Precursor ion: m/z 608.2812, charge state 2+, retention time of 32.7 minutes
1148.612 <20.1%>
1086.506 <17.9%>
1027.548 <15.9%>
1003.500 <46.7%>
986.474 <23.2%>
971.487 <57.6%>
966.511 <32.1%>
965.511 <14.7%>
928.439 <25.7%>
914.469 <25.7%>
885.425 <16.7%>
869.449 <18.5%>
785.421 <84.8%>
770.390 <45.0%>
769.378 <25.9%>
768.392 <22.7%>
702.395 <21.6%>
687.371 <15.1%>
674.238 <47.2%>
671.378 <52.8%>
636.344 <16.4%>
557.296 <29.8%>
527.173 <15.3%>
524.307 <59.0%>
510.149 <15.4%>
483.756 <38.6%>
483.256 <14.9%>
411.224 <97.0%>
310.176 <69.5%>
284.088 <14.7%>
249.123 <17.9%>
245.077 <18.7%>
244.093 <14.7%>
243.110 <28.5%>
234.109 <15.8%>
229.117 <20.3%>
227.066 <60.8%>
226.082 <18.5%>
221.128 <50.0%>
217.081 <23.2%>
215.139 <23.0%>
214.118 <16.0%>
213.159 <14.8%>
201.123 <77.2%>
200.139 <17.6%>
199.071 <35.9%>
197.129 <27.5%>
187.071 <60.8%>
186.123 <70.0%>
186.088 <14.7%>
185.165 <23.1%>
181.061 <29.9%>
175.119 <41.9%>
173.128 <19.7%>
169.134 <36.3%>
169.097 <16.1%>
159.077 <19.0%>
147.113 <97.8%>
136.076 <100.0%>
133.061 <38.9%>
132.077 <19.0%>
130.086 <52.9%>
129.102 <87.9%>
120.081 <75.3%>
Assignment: EDGENFLTYK, confident
Chemical formula: C54H78N12O20 | Monoisotopic mass: 1214.5455 Da | Intensity explained: 54% | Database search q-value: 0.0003 | Measured neutral mass: 1214.548 Da
Explained peaks: 120.081 = immonium F, 129.102 = y1-H2O, 130.086 = y1-NH3, 136.076 = immonium Y, 147.113 = y1, 159.077 = GE-CO internal, 187.071 = GE internal, 197.129 = LT-H2O internal, 215.139 = LT internal, 217.081 = a2, 226.082 = EN-H2O internal, 227.066 = b2-H2O, 244.093 = EN internal, 245.077 = b2, 284.088 = b3-H2O, 310.176 = y2, 411.224 = y3, 524.307 = y4, 527.173 = b5-H2O, 671.378 = y5, 674.238 = b6-H2O, 768.392 = y6-NH3, 785.421 = y6, 914.469 = y7, 971.487 = y8, 1086.506 = y9

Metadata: Proteolysis: trypsin. The peptide ions were fragmented by HCD.